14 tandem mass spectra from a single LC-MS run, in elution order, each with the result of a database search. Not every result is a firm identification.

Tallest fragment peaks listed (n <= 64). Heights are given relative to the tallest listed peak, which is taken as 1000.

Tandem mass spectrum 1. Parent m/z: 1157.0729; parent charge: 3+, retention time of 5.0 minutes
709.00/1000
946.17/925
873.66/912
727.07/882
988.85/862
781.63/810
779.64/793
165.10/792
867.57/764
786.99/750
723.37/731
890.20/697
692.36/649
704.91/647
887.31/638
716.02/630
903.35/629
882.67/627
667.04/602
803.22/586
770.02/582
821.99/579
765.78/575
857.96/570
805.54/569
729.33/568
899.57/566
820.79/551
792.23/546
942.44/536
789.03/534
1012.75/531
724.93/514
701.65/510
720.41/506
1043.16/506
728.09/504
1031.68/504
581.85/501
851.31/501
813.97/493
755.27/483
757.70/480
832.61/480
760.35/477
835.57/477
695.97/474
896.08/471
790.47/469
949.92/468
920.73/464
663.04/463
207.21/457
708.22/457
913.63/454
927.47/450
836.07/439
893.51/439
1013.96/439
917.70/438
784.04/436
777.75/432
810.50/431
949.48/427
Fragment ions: -
Sequence: none found

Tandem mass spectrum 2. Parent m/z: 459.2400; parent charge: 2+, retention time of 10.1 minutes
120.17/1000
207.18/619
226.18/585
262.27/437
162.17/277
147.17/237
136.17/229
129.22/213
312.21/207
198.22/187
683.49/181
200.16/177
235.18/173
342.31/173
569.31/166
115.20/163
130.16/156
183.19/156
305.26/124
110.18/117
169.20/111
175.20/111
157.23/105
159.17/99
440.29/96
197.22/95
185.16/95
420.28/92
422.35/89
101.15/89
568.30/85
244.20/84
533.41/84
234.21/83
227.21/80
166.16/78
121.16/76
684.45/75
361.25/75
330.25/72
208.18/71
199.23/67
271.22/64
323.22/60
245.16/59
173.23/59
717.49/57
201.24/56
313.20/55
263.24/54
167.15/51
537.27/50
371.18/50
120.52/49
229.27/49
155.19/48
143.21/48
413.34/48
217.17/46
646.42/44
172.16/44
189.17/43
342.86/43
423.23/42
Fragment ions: {"129.22": "y(1)-H2O", "147.17": "y(1)", "207.18": "a(2)", "217.17": "b(2)-H2O", "235.18": "b(2)", "244.20": "y(2)-H2O", "262.27": "y(2)", "342.31": "y(6)++", "361.25": "y(3)", "440.29": "y(4)-H2O", "683.49": "y(6)", "684.45": "y(6) iso1"}
Sequence: FSPQPVDK (confidence 85%)
Modified residues: none

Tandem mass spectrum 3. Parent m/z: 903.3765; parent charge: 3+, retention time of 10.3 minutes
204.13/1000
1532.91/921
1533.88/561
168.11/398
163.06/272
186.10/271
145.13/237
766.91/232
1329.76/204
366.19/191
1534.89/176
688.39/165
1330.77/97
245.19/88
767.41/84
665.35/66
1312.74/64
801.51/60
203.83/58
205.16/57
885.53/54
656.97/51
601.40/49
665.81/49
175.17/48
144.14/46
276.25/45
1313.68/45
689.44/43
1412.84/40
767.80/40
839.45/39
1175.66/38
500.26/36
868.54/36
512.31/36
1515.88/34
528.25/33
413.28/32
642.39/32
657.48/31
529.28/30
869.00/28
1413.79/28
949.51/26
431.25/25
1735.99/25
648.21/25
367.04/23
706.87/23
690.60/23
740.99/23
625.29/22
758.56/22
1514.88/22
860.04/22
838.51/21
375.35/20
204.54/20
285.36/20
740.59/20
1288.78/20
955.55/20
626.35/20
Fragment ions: -
Sequence: no reliable match

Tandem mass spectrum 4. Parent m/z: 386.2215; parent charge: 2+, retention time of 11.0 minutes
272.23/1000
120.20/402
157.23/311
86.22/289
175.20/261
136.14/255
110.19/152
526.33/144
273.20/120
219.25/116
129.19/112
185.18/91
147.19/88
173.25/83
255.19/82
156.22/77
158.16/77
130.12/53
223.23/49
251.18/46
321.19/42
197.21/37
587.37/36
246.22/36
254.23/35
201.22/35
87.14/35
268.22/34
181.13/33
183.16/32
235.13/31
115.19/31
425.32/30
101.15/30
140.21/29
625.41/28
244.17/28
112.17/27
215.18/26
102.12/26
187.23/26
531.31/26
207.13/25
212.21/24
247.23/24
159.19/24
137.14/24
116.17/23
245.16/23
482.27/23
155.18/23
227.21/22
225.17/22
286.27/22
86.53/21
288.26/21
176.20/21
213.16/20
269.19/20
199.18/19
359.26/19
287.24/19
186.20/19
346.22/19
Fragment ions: -
Sequence: unknown

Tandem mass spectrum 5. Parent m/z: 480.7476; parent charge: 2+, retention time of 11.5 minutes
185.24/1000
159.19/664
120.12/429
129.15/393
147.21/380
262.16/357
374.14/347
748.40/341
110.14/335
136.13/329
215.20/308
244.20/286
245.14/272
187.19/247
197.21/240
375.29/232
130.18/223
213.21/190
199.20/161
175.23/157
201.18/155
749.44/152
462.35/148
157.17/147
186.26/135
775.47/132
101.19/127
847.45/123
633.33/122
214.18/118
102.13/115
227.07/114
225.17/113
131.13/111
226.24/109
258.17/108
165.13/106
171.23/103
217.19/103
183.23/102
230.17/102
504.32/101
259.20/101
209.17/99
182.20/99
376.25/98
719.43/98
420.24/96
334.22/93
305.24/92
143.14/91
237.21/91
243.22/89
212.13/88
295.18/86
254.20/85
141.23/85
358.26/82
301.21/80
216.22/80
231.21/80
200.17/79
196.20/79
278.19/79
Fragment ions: {"129.15": "y(1)-H2O", "147.21": "y(1)", "185.24": "a(2)", "196.20": "b(2)-NH3", "213.21": "b(2)", "262.16": "y(2)", "358.26": "y(3)-NH3", "375.29": "y(3)", "504.32": "y(4)", "633.33": "y(5)", "748.40": "y(6)", "749.44": "y(6) iso1", "847.45": "y(7)"}
Sequence: LVDEELDK (confidence 99%)
Modified residues: none

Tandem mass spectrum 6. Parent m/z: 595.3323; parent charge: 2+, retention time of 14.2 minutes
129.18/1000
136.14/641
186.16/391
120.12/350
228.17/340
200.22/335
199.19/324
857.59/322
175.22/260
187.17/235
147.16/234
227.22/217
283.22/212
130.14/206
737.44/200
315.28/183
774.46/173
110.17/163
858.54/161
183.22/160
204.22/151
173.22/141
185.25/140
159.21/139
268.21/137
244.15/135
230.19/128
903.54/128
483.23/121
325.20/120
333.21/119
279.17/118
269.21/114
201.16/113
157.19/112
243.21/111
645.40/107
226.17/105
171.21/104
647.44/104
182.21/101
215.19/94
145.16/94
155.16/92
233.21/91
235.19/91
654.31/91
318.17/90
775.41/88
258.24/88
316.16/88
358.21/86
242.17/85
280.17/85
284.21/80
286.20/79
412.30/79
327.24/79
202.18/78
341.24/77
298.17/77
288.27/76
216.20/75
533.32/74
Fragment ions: {"129.18": "y(1)-H2O", "147.16": "y(1)", "186.16": "y(2)-H2O", "204.22": "y(2)", "315.28": "b(3)-H2O or y(3)-H2O", "333.21": "y(3) or b(3)", "412.30": "b(4)-H2O", "533.32": "y(5)", "647.44": "y(6)", "857.59": "y(8)", "858.54": "y(8) iso1"}
Sequence: FGKPINSLEGK (confidence 90%)
Modified residues: none

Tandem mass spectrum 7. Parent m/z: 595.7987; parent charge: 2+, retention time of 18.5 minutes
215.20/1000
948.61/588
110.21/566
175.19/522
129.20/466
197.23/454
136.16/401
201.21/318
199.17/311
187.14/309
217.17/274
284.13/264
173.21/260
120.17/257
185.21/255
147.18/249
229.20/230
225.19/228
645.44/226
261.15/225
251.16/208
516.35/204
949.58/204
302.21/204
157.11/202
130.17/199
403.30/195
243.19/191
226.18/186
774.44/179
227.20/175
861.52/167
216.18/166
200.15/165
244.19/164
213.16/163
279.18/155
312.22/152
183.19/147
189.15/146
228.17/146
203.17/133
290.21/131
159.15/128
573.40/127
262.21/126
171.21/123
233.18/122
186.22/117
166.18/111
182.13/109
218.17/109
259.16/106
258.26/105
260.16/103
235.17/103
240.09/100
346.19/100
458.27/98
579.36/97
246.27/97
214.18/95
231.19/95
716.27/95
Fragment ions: {"157.11": "y(1)-H2O", "175.19": "y(1)", "215.20": "a(2)", "225.19": "b(2)-H2O", "243.19": "b(2)", "290.21": "y(2)", "302.21": "a(3)", "312.22": "b(3)-H2O", "403.30": "y(3)", "516.35": "y(4)", "645.44": "y(5)", "774.44": "y(6)", "861.52": "y(7)", "948.61": "y(8)", "949.58": "y(8) iso1"}
Sequence: EISSEEIIDR (confidence 99%)
Modified residues: none

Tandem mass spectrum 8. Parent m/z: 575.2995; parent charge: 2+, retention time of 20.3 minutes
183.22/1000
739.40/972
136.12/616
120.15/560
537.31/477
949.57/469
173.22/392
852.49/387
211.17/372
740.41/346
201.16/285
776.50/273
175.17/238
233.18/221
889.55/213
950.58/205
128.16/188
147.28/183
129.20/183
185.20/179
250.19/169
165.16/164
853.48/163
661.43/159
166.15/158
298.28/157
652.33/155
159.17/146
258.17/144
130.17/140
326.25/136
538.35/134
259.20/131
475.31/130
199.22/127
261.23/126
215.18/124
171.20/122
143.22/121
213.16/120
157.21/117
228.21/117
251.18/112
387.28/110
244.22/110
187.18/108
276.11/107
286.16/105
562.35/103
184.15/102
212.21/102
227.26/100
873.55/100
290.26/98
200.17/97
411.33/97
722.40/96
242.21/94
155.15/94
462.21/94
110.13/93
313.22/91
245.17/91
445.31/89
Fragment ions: {"120.15": "imm F", "173.22": "a(2)", "175.17": "y(1)", "183.22": "b(2)-H2O", "201.16": "b(2)", "215.18": "y(2)-NH3", "298.28": "b(3)", "411.33": "b(4)", "475.31": "y(9)++", "537.31": "y(5)", "538.35": "y(5) iso1", "652.33": "y(6)", "722.40": "y(7)-NH3", "739.40": "y(7)", "740.41": "y(7) iso1", "852.49": "y(8)", "853.48": "y(8) iso1", "949.57": "y(9)", "950.58": "y(9) iso1"}
Sequence: VTPLSDGTFGR (confidence 90%)
Modified residues: none

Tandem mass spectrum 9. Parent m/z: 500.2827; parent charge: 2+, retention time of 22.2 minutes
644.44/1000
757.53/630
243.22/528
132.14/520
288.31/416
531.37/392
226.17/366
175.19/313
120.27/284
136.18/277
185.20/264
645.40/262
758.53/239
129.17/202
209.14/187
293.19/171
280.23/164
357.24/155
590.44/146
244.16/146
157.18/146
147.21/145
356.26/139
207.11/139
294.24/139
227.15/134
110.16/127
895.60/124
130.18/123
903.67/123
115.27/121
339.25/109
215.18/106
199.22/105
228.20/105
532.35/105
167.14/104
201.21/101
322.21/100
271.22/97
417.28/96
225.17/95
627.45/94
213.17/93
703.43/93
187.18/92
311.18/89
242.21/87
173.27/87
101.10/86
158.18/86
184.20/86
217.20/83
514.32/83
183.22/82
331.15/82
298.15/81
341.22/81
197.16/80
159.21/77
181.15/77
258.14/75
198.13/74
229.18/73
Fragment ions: {"157.18": "y(1)-H2O", "175.19": "y(1)", "215.18": "a(2)", "225.17": "b(2)-H2O", "226.17": "b(2)-NH3", "243.22": "b(2)", "271.22": "y(2)-NH3", "288.31": "y(2)", "339.25": "b(3)-NH3", "356.26": "b(3)", "417.28": "y(3)", "514.32": "y(4)-NH3", "531.37": "y(4)", "532.35": "y(4) iso1", "627.45": "y(5)-NH3", "644.44": "y(5)", "645.40": "y(5) iso1", "757.53": "y(6)", "758.53": "y(6) iso1"}
Sequence: NQILNELR (confidence 98%)
Modified residues: none

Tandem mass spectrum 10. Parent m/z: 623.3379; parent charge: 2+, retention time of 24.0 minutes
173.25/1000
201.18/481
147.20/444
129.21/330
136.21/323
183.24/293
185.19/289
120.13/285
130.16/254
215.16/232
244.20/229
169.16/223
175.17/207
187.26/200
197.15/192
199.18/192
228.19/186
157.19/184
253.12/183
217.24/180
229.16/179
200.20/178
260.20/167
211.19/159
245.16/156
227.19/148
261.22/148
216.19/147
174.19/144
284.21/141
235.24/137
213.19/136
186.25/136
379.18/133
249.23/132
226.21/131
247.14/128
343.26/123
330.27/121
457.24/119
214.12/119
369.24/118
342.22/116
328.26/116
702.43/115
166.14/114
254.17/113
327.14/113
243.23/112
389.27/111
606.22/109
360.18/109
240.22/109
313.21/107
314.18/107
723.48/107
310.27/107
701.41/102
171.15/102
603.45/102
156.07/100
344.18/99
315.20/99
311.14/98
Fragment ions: {"129.21": "y(1)-H2O", "147.20": "y(1)", "173.25": "a(2)", "183.24": "b(2)-H2O", "201.18": "b(2)", "260.20": "y(2)", "330.27": "b(3)", "389.27": "y(3) or a(4)", "701.41": "y(6)"}
Sequence: SLESQVNVEIK (confidence 80%)

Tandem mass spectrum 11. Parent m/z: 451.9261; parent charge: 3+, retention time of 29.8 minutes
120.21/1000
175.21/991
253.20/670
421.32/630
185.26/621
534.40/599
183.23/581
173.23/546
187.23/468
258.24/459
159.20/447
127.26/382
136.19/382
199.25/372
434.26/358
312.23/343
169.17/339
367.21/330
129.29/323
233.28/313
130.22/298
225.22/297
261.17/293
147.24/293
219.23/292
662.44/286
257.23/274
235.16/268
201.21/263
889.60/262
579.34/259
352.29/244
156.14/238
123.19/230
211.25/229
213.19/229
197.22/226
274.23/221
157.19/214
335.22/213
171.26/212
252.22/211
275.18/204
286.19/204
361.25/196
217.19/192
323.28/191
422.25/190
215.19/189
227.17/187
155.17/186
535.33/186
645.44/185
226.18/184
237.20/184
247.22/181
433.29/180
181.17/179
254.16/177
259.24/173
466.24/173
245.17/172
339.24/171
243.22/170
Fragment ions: {"120.21": "imm F", "175.21": "y(1)", "185.26": "a(2)", "211.25": "y(3)++", "213.19": "b(2)", "233.28": "b(4)++", "257.23": "y(2)-NH3", "274.23": "y(2)", "421.32": "y(3)", "422.25": "y(3) iso1", "534.40": "y(4)", "535.33": "y(4) iso1", "579.34": "b(5)", "662.44": "y(5)", "889.60": "y(7)"}
Sequence: LVDHNIQIFVR (confidence 98%)
Modified residues: none

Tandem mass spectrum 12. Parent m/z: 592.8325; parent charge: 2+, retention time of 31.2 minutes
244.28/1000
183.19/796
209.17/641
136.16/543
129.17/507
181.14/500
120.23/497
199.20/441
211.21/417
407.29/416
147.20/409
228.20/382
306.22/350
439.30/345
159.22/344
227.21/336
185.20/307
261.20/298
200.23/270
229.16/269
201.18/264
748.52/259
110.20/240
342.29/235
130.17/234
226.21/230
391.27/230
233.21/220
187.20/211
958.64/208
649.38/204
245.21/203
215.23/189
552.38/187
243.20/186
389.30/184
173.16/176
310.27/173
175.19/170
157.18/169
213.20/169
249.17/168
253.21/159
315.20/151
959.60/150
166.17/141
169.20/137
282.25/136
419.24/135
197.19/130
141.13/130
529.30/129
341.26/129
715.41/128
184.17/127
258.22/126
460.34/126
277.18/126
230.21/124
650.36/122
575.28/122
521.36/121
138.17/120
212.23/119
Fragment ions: {"129.17": "y(1)-H2O", "136.16": "imm Y", "147.20": "y(1)", "199.20": "a(2)", "209.17": "b(2)-H2O", "226.21": "y(2)-H2O", "227.21": "b(2)", "244.28": "y(2)", "306.22": "b(3)-H2O", "389.30": "y(3)-H2O", "407.29": "y(3)", "419.24": "b(4)-H2O", "649.38": "y(5)", "748.52": "y(6)", "958.64": "y(8)", "959.60": "y(8) iso1"}
Sequence: EPPLVEIYPK (confidence 90%)
Modified residues: none

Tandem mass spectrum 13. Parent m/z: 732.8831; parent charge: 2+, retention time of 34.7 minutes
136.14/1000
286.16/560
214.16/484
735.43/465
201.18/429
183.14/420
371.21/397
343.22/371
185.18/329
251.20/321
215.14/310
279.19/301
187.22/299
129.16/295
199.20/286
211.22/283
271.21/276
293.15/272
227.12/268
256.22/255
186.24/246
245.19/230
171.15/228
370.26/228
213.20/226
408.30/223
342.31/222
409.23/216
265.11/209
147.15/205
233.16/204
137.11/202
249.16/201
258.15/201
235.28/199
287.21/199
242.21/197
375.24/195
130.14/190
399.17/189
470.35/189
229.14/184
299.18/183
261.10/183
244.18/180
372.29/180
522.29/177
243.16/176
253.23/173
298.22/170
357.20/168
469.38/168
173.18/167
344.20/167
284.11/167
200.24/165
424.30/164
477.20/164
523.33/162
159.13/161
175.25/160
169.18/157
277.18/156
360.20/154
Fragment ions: -
Sequence: none found

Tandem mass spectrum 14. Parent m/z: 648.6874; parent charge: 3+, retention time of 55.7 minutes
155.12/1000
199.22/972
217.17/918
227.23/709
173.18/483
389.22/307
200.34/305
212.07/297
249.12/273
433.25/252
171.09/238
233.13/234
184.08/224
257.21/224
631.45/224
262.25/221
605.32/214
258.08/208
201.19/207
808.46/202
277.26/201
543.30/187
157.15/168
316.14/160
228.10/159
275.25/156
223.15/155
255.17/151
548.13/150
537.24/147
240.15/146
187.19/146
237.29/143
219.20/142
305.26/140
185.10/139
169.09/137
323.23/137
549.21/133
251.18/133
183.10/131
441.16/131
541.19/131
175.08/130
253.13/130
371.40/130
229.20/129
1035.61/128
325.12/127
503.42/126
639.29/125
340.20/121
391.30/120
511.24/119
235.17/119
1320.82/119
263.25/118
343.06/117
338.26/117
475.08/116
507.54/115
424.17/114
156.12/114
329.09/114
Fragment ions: -
Sequence: none found

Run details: Organism(s): Apis mellifera. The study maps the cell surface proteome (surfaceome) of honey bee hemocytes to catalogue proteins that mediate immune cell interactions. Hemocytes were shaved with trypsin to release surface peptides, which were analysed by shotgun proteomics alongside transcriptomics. Hemolymph hemocytes pelleted, washed with EDTA-DPBS or EDTA-ABC, cell-surface shaving with trypsin 1 h at 37°C, supernatant further digested 16 h, Omix tip cleanup; nano LC (uPAC column) on Orbitrap Exploris 240, 60 min DDA shotgun. The sample: material: hemocytes; extract: cell-surface tryptic shaving peptides. The protein sample was treated with trypsin for digestion. Data were collected with HCD fragmentation on Orbitrap Exploris 240. Expect fragment mass errors of up to 0.5 m/z.